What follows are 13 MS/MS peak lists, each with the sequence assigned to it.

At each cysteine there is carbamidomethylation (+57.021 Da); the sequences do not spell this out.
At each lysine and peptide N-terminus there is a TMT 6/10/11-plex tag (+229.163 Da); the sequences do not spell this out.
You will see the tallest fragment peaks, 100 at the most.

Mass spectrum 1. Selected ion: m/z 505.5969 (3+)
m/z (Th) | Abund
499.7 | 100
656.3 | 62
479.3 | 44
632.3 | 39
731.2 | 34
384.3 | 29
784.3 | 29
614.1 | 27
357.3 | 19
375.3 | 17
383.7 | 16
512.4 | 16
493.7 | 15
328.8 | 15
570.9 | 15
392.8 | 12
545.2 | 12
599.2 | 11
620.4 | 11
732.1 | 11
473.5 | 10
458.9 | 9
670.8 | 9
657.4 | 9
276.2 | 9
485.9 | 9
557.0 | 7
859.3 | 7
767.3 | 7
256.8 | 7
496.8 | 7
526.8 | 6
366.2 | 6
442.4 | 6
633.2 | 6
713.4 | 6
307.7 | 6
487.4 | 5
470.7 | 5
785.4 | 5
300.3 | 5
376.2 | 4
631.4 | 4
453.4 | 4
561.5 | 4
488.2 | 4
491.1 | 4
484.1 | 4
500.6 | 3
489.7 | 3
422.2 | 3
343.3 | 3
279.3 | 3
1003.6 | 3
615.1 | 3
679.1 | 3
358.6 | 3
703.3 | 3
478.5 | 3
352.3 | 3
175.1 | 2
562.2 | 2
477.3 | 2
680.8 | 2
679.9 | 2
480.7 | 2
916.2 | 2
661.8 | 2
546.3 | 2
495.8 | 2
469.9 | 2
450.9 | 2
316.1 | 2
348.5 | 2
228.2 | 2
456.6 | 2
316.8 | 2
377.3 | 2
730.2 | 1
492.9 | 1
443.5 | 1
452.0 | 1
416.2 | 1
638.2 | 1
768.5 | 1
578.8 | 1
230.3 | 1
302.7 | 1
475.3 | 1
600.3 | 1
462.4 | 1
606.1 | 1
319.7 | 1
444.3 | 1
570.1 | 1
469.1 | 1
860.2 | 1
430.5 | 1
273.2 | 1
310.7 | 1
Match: EGESVQGSHVTR (99%)
Assignments:
  175.1 y1
  276.2 y2
  375.3 y3
  512.4 y4
  599.2 y5
  656.3 y6
  328.8 y6²⁺
  784.3 y7
  392.8 y7²⁺
  442.4 y8²⁺
  485.9 y9²⁺
  545.2 b3
  632.3 b4
  731.2 b5
  859.3 b6
  458.9 b7²⁺
  1003.6 b8
  570.9 b9²⁺
  620.4 b10²⁺
  670.8 b11²⁺
  357.3 y3-H2O
  383.7 y7-H2O²⁺
  614.1 b4-H2O
  713.4 b5-H2O
  499.7 prec-H2O³⁺
  376.2 y3 isotope
  546.3 b3 isotope
  600.3 y5 isotope
  615.1 b4-H2O isotope
  633.2 b4 isotope
  657.4 y6 isotope
  732.1 b5 isotope
  785.4 y7 isotope
  860.2 b6 isotope

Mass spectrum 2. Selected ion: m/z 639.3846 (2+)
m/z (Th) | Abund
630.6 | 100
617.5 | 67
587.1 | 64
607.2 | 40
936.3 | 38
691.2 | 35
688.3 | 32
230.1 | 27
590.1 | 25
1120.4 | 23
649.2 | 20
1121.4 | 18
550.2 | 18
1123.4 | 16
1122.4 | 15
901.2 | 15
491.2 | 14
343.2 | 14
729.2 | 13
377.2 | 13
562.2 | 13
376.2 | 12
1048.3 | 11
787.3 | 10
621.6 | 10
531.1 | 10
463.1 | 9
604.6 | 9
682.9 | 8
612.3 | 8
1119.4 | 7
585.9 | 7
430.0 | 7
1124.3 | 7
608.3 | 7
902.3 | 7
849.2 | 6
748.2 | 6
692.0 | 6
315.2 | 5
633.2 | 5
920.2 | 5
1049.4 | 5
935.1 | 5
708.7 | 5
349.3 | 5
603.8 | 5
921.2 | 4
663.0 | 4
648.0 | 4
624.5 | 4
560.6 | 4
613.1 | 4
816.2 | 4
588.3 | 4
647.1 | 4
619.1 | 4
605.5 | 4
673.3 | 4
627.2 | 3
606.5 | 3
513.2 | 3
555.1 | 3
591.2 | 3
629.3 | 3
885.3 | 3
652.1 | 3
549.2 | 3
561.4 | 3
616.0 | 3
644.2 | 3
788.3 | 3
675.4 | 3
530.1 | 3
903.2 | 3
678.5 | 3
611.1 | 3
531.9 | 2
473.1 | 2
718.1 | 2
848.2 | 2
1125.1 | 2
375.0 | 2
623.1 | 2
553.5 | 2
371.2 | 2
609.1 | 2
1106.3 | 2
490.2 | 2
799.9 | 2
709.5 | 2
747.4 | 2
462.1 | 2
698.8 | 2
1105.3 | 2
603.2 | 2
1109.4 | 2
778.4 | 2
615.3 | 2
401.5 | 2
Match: FNVTPNK (99%)
Assignments:
  376.2 y1
  490.2 y2
  587.1 y3
  688.3 y4
  787.3 y5
  901.2 y6
  377.2 b1
  491.2 b2
  590.1 b3
  691.2 b4
  885.3 b6-NH3
  463.1 a2
  562.2 a3
  630.6 prec-H2O²⁺
  588.3 y3 isotope
  591.2 b3 isotope
  692.0 b4 isotope

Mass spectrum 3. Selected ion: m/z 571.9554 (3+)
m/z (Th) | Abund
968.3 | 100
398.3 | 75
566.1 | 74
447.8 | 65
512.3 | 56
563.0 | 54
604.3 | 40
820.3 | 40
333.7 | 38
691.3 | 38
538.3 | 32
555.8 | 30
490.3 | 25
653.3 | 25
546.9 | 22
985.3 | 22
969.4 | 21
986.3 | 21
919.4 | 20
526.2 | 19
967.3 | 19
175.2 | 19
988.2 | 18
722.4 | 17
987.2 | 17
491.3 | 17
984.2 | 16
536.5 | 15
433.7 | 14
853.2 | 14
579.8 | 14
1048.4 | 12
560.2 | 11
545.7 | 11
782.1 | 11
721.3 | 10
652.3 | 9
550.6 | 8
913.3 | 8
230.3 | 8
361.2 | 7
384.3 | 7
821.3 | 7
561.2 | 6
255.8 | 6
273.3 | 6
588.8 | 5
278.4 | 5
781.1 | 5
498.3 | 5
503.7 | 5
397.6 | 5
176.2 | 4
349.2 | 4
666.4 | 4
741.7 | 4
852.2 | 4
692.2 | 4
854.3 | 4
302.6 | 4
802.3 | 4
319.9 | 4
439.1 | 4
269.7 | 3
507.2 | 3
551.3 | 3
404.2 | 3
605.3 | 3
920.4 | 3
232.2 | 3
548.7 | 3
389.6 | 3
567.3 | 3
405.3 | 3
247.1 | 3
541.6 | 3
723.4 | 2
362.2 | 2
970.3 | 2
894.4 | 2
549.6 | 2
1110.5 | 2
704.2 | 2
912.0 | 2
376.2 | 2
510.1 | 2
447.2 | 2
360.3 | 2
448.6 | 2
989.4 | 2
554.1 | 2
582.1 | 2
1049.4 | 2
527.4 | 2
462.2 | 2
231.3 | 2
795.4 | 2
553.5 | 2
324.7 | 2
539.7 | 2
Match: NGHQEVESPFQGR (99%)
Assignments:
  175.2 y1
  232.2 y2
  360.3 y3
  507.2 y4
  604.3 y5
  691.3 y6
  820.3 y7
  919.4 y8
  1048.4 y9
  588.8 y10²⁺
  538.3 b3
  666.4 b4
  333.7 b4²⁺
  795.4 b5
  398.3 b5²⁺
  894.4 b6
  447.8 b6²⁺
  512.3 b7²⁺
  1110.5 b8
  555.8 b8²⁺
  579.8 y10-H2O²⁺
  546.9 b8-H2O²⁺
  566.1 prec-H2O³⁺
  605.3 y5 isotope
  692.2 y6 isotope
  821.3 y7 isotope
  920.4 y8 isotope
  1049.4 y9 isotope

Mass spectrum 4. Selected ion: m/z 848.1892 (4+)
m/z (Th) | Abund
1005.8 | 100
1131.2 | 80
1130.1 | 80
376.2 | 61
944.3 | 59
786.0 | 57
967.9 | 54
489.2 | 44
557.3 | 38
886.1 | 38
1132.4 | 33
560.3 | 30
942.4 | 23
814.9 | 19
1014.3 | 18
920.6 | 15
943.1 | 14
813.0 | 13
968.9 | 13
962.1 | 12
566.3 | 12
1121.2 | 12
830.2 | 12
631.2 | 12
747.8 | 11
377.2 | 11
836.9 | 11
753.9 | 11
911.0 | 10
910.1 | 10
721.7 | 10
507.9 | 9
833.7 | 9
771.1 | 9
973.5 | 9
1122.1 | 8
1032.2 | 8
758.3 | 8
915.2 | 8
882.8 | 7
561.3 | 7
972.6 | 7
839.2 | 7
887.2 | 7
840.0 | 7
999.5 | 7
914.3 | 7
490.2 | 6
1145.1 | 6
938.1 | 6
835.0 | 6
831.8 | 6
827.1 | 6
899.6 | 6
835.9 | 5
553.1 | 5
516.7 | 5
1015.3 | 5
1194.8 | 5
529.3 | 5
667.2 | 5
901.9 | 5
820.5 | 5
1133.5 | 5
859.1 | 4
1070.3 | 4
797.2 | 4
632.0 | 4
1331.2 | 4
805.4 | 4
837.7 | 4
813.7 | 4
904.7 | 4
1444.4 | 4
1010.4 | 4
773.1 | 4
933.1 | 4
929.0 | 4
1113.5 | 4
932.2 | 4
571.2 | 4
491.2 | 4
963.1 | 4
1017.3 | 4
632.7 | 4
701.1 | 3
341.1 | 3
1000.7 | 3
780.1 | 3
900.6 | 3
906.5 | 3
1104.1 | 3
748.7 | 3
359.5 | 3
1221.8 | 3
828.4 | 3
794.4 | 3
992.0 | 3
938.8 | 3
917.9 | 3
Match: EAVGDDESVPENVLNFDDLTADALAALK (90%)
Assignments:
  376.2 y1
  489.2 y2
  560.3 y3
  631.2 y4
  911.0 y15²⁺
  1130.1 y19²⁺
  529.3 b3
  701.1 b5
  1032.2 b8
  1131.2 b9
  566.3 b9²⁺
  786.0 b13²⁺
  1121.2 y19-H2O²⁺
  1014.3 b8-H2O
  1113.5 b9-H2O
  377.2 y1 isotope
  490.2 y2 isotope
  561.3 y3 isotope
  1015.3 b8-H2O isotope
  1132.4 b9 isotope

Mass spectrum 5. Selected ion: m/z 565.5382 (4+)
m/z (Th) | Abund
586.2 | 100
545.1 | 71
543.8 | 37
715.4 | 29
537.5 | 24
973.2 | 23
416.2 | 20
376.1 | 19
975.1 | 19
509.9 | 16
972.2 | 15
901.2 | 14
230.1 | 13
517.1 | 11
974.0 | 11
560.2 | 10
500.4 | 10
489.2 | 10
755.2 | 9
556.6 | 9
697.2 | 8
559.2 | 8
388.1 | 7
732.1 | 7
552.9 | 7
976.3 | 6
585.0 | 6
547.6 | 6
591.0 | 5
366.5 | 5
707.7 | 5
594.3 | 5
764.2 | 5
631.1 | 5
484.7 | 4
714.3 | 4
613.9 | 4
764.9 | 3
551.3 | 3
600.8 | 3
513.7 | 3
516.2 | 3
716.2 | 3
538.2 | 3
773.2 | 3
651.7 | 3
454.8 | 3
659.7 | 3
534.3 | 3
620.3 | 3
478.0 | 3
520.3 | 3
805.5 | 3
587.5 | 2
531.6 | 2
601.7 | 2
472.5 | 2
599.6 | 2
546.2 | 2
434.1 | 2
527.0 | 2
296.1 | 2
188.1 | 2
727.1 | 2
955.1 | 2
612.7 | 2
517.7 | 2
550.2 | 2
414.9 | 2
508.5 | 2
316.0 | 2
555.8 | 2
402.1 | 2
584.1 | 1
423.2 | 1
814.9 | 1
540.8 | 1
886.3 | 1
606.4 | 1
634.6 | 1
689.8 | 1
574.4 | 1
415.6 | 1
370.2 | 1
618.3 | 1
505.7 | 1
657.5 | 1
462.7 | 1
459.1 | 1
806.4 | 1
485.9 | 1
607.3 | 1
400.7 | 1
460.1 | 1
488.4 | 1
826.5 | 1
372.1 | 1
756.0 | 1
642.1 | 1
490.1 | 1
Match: DDDRNGHIDFITAASNLR (99%)
Assignments:
  489.2 y4
  560.2 y5
  509.9 b11³⁺
  543.8 b12³⁺
  715.4 y7-NH3
  545.1 y10-H2O²⁺
  755.2 b11-H2O²⁺
  490.1 y4 isotope
  716.2 y7-NH3 isotope

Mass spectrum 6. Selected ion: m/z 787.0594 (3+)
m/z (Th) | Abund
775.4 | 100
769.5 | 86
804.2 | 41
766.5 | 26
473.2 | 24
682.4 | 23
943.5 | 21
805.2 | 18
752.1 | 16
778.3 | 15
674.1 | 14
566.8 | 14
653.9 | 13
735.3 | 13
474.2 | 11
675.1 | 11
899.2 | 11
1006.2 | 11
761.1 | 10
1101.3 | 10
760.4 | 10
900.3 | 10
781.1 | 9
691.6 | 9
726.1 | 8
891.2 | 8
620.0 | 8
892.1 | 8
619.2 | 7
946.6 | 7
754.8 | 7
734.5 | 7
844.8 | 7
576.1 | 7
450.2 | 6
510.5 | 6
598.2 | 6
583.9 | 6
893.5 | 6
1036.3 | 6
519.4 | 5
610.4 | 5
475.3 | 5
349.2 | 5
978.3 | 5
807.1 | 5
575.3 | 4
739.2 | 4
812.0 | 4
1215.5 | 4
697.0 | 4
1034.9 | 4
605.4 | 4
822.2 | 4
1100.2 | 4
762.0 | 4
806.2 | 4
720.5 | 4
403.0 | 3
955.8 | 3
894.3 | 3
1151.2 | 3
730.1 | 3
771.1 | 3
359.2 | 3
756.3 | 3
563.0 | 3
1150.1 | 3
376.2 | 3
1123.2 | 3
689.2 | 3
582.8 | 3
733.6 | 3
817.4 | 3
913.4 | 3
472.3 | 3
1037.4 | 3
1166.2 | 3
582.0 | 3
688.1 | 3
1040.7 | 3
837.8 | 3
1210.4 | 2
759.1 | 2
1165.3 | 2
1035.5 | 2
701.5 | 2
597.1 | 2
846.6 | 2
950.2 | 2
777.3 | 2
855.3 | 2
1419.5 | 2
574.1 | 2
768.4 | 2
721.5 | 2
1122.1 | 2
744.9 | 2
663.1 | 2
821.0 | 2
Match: SLSSSMQSLSSGSSPGSLTSSR (99%)
Assignments:
  349.2 y3
  450.2 y4
  804.2 y8
  891.2 y9
  1035.5 y11
  605.4 y13²⁺
  769.5 y16²⁺
  735.3 b13²⁺
  778.3 b14²⁺
  899.2 b17²⁺
  1006.2 b19²⁺
  760.4 y16-H2O²⁺
  653.9 b11-H2O²⁺
  682.4 b12-H2O²⁺
  726.1 b13-H2O²⁺
  691.6 b12²⁺ or b5
  781.1 prec-H2O³⁺
  805.2 y8 isotope

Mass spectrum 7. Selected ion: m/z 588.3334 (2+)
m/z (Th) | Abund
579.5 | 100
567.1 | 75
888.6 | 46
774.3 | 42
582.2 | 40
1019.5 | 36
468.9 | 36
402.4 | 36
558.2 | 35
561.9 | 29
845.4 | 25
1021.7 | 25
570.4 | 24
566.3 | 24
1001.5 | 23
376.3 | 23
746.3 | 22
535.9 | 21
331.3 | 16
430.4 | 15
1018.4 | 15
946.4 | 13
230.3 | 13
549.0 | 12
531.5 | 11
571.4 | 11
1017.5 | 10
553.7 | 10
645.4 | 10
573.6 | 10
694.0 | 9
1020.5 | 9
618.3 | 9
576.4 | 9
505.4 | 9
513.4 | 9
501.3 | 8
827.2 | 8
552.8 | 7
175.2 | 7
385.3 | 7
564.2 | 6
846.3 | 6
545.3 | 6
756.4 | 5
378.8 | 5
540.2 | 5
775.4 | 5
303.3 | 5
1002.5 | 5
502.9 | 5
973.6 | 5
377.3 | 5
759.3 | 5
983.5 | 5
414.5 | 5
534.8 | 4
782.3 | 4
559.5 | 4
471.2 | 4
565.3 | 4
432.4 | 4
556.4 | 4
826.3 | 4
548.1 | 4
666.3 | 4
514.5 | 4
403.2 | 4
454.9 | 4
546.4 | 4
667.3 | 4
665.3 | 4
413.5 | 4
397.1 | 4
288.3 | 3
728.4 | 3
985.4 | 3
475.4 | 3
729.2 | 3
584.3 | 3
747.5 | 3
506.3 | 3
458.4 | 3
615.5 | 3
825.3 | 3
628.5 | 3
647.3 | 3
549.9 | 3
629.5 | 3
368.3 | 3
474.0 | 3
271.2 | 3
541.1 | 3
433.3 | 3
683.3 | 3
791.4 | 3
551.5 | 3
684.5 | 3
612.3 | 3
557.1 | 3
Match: TVQSENIR (99%)
Assignments:
  175.2 y1
  288.3 y2
  531.5 y4
  618.3 y5
  746.3 y6
  845.4 y7
  331.3 b1
  430.4 b2
  558.2 b3
  645.4 b4
  774.3 b5
  888.6 b6
  1001.5 b7
  271.2 y2-NH3
  385.3 y3-NH3
  513.4 y4-H2O
  728.4 y6-H2O
  756.4 b5-H2O
  983.5 b7-H2O
  303.3 a1
  402.4 y3 or a2
  579.5 prec-H2O²⁺
  514.5 y4-H2O isotope
  747.5 y6 isotope
  775.4 b5 isotope
  846.3 y7 isotope
  1002.5 b7 isotope

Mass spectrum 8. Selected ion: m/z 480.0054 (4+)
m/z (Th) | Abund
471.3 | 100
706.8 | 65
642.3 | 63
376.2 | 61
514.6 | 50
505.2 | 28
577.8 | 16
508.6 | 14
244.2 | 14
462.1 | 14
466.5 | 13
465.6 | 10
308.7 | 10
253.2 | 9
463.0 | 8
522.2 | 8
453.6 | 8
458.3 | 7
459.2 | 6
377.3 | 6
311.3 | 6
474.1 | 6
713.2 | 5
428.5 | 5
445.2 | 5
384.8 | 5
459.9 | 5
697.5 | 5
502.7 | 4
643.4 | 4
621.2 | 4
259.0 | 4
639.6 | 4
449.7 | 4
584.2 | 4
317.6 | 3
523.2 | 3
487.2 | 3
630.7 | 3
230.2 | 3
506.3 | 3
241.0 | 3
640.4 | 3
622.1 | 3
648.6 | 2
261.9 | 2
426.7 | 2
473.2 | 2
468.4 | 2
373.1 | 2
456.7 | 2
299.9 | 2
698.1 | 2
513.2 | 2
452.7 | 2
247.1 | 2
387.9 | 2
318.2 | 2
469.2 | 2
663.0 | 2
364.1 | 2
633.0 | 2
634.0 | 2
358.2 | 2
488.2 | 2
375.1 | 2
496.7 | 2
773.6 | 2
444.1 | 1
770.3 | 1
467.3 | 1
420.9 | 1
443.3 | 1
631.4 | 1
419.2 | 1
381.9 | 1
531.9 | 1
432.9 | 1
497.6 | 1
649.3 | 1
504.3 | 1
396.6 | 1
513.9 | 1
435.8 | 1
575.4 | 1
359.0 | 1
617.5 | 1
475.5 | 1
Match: YEVFRTEEEEK (99%)
Assignments:
  376.2 y1
  505.2 y2
  253.2 y2²⁺
  522.2 b2
  621.2 b3
  577.8 b7²⁺
  642.3 b8²⁺
  706.8 b9²⁺
  377.3 y1 isotope
  506.3 y2 isotope
  523.2 b2 isotope

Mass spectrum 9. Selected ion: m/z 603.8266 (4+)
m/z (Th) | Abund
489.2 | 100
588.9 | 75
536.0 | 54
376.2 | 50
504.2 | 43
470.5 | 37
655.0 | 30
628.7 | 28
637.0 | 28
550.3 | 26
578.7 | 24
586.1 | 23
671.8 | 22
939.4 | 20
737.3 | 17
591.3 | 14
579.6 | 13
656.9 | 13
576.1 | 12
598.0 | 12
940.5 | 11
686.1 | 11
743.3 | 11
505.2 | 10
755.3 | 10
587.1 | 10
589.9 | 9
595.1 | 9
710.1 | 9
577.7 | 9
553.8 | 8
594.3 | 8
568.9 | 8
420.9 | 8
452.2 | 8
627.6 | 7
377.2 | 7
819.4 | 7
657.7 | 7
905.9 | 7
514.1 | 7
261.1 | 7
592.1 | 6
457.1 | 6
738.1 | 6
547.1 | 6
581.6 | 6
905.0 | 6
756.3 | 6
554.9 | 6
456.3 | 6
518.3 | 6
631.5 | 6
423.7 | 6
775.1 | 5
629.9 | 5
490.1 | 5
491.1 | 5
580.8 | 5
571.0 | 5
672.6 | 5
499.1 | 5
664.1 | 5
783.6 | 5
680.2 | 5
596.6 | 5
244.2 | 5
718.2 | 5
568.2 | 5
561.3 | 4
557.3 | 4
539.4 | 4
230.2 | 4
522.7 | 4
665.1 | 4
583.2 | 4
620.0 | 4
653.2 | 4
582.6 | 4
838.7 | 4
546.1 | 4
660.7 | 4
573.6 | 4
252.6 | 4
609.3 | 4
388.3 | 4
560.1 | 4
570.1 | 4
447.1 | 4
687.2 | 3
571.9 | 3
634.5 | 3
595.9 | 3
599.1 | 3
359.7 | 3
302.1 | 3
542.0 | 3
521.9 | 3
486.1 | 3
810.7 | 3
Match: DIDLGPVMEGGPVGAGDVQK (99%)
Assignments:
  376.2 y1
  504.2 y2
  550.3 y9²⁺
  578.7 y10²⁺
  671.8 y12²⁺
  737.3 y13²⁺
  743.3 b5
  939.4 b7
  628.7 b10²⁺
  755.3 b13²⁺
  377.2 y1 isotope
  505.2 y2 isotope
  940.5 b7 isotope

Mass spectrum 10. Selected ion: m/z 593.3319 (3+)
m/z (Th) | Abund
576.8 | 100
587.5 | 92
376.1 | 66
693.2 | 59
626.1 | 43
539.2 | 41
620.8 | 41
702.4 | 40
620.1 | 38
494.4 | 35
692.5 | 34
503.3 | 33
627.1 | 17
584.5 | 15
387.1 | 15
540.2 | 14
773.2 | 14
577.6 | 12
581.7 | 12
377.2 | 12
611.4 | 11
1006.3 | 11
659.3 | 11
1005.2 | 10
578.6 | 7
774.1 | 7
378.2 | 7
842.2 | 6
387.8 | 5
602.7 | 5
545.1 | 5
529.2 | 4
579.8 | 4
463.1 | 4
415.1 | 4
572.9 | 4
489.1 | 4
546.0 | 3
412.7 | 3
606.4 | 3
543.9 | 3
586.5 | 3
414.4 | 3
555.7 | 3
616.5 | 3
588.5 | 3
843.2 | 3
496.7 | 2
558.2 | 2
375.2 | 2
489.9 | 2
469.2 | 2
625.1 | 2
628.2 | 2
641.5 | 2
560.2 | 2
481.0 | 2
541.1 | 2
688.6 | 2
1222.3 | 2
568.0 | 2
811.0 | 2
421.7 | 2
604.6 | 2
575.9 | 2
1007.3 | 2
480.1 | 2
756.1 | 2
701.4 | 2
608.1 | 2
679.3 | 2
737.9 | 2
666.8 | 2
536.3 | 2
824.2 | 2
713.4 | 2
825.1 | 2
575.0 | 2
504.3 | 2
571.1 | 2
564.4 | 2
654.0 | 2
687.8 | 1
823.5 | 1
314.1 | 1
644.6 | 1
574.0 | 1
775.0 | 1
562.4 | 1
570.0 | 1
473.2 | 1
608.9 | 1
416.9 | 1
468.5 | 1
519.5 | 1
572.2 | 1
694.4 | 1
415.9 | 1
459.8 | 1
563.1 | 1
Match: SVLPDTYFSYK (99%)
Assignments:
  376.1 y1
  539.2 y2
  773.2 y4
  387.1 y4²⁺
  625.1 y8²⁺
  529.2 b3
  842.2 b6
  421.7 b6²⁺
  1005.2 b7
  503.3 b7²⁺
  620.8 b9²⁺
  611.4 b9-H2O²⁺
  692.5 b10-H2O²⁺
  576.8 y7²⁺ or b8²⁺
  626.1 y3 or b4
  587.5 prec-H2O³⁺
  377.2 y1 isotope
  540.2 y2 isotope
  774.1 y4 isotope
  843.2 b6 isotope

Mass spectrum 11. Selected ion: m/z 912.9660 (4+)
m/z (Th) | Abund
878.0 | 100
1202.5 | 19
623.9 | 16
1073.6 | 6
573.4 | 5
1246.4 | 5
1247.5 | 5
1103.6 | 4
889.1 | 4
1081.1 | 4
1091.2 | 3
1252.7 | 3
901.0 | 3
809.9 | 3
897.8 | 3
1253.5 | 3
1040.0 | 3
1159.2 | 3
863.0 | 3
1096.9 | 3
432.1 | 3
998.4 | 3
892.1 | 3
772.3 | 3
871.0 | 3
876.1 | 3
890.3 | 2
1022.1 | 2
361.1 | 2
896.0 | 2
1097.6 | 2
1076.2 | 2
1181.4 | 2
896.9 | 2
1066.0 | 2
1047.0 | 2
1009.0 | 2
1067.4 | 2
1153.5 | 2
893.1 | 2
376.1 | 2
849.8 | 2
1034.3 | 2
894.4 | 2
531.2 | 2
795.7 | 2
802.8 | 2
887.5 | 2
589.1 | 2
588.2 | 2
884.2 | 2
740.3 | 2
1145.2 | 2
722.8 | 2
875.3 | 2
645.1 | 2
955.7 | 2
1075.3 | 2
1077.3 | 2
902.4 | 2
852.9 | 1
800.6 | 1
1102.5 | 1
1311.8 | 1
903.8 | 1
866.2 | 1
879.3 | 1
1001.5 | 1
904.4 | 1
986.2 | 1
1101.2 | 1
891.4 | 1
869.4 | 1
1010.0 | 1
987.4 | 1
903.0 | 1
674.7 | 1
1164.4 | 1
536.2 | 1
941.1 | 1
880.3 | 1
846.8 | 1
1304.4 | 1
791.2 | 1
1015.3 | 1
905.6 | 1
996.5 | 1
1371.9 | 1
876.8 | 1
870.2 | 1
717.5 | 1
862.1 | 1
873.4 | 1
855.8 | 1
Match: AQTPIEEFTPTPAFPALQYLESVDEGGVAWR (90%)
Assignments:
  361.1 y2
  432.1 y3
  889.1 y8
  1153.5 y21²⁺
  1202.5 y22²⁺
  1252.7 y23²⁺
  998.4 b7
  1246.4 b9
  623.9 b9²⁺
  1247.5 b9 isotope

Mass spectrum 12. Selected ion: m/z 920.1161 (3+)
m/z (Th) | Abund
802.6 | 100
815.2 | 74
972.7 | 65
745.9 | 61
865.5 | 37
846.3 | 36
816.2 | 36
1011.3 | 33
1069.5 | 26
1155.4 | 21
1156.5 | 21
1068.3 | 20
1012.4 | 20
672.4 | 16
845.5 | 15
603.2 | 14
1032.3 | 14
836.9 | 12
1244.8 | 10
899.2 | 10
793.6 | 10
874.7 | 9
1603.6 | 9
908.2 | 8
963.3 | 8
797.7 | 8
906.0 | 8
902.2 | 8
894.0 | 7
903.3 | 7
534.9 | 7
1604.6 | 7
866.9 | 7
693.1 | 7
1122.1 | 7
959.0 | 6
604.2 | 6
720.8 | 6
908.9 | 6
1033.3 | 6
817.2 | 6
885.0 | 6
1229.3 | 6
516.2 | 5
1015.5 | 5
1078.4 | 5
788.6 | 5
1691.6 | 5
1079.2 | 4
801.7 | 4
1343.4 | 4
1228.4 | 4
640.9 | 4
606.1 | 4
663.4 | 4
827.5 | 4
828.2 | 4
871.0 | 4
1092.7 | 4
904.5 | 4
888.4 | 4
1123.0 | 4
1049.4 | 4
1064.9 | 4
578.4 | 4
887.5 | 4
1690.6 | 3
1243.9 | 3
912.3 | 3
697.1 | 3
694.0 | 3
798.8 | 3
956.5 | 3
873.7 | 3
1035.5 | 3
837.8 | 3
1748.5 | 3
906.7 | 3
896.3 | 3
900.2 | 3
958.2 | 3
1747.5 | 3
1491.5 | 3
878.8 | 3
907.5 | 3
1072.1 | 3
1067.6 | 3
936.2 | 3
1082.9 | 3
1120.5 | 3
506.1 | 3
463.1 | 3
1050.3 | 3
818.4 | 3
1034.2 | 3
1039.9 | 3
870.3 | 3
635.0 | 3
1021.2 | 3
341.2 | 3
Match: TCDSPQNPVDFISGPVPDSPFPR (99%)
Assignments:
  516.2 y4
  603.2 y5
  815.2 y7
  1011.3 y9
  506.1 y9²⁺
  1068.3 y10
  1155.4 y11
  606.1 b3
  693.1 b4
  1032.3 b7
  1228.4 b9
  1343.4 b10
  672.4 b10²⁺
  745.9 b11²⁺
  1603.6 b12
  802.6 b12²⁺
  1690.6 b13
  846.3 b13²⁺
  1747.5 b14
  874.7 b14²⁺
  972.7 b16²⁺
  1078.4 b18²⁺
  1243.9 b21²⁺
  896.3 y8-H2O
  836.9 b13-H2O²⁺
  865.5 b14-H2O²⁺
  963.3 b16-H2O²⁺
  1069.5 b18-H2O²⁺
  463.1 a2
  793.6 b12-H2O²⁺ or b12-NH3²⁺
  604.2 y5 isotope
  694.0 b4 isotope
  816.2 y7 isotope
  1012.4 y9 isotope
  1604.6 b12 isotope
  1748.5 b14 isotope

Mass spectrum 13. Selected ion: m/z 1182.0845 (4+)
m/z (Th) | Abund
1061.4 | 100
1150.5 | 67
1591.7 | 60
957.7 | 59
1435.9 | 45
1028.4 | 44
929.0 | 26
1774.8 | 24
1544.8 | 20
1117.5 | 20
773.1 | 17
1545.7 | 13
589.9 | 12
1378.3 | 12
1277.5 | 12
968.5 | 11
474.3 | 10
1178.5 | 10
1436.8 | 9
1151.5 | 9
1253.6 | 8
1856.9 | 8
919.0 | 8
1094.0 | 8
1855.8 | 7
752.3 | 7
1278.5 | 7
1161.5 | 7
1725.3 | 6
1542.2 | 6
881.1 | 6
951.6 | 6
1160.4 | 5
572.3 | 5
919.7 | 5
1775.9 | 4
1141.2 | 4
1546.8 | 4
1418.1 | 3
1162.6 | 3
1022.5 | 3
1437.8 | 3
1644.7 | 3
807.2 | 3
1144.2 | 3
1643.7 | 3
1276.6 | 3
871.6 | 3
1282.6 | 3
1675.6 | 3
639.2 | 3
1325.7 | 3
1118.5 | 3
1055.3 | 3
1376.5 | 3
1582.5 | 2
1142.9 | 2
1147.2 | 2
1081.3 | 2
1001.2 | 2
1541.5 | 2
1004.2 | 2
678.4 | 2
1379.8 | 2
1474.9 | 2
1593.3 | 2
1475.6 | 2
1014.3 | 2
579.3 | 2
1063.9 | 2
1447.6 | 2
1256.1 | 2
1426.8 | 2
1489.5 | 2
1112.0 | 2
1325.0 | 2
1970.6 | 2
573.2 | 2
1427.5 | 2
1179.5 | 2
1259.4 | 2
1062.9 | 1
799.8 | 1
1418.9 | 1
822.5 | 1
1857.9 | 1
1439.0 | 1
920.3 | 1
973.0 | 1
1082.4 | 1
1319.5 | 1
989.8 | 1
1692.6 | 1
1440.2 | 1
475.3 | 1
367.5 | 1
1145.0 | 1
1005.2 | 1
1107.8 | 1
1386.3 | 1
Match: RADGKQEQAAVEDSGPGEINEDDPDVPAVVPLSEYDAVER (99%)
Assignments:
  474.3 y4
  752.3 y6
  968.5 y8
  1081.3 y9
  1178.5 y10
  589.9 y10²⁺
  1277.5 y11
  639.2 y11²⁺
  1376.5 y12
  1544.8 y14
  773.1 y14²⁺
  1643.7 y15
  1855.8 y17
  572.3 b3
  871.6 b12²⁺
  929.0 b13²⁺
  1001.2 b15²⁺
  1378.3 b22²⁺
  1435.9 b23²⁺
  957.7 b23³⁺
  1028.4 b25³⁺
  1591.7 b26²⁺
  1061.4 b26³⁺
  1675.6 b28²⁺
  1117.5 b28³⁺
  1150.5 b29³⁺
  1774.8 b30²⁺
  1161.5 y10-NH3
  475.3 y4 isotope
  573.2 b3 isotope
  1082.4 y9 isotope
  1162.6 y10-NH3 isotope
  1179.5 y10 isotope
  1278.5 y11 isotope
  1545.7 y14 isotope
  1644.7 y15 isotope

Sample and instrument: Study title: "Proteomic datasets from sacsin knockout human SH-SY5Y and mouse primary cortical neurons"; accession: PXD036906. Origin (species): Mus musculus. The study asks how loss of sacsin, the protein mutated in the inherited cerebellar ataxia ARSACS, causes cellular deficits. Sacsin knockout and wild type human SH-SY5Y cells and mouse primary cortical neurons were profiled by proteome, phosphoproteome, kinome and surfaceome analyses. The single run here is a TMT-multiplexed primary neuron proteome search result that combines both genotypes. Digestion was done with trypsin. Tandem mass spectra were obtained by CID. Low-resolution MS/MS; allow 0.5 m/z on fragment masses.